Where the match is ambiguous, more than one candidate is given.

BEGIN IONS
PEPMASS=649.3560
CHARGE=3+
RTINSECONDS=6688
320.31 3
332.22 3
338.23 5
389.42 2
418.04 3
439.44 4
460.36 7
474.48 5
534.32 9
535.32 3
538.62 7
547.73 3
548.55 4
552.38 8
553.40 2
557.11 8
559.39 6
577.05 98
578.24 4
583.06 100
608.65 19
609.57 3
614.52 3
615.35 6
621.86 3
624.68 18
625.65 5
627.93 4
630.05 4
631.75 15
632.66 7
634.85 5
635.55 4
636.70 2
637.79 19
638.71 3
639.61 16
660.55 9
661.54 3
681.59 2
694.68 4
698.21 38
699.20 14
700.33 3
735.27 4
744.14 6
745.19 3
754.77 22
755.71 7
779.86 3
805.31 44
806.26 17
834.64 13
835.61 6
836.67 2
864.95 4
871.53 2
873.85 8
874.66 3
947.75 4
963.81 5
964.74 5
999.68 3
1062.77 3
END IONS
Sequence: SLHTLFGDKLC[Propionamide]TVATLR
Posterior probability: 75%
Marked peaks:
  583.06 y15+++
  805.31 y14++
  698.21 y12++
  754.77 y13++
  624.68 y11++
  834.64 y7
  660.55 y6
  534.32 b5-H2O
  552.38 b5
  873.85 y15++
  538.62 y9++
  460.36 y4
  559.39 y5
  744.14 b13++
  835.61 y7 13C
  338.23 b3
  474.48 y8++
  439.44 b4
  661.54 y6 13C
  535.32 b5-H2O 13C
  999.68 b9
  871.53 b8
  553.40 b5 13C
  389.42 y3

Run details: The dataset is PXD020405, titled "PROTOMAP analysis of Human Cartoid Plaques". Taxonomy: Homo sapiens. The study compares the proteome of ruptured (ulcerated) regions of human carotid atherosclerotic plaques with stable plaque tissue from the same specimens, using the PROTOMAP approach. Sample details: material: carotid atherosclerotic plaque tissue; clinical group: carotid atherosclerosis; method: SDS-PAGE in-gel tryptic digest, label-free LC-MS/MS; fraction: gel band 160701145910. The enzyme used for digestion was trypsin. Tandem mass spectra were obtained by CID. MS2 resolution: low (0.5 m/z tolerance).